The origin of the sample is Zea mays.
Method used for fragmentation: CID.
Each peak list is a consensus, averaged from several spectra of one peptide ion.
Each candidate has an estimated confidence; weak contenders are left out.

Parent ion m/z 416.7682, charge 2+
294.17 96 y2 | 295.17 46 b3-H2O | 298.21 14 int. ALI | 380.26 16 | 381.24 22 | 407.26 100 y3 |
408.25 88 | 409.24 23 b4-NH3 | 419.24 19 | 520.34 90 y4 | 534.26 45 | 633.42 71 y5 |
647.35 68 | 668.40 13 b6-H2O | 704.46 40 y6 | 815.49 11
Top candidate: QALILFK (firm)
PTMs: none
Residues the ladder does not order: F6-K7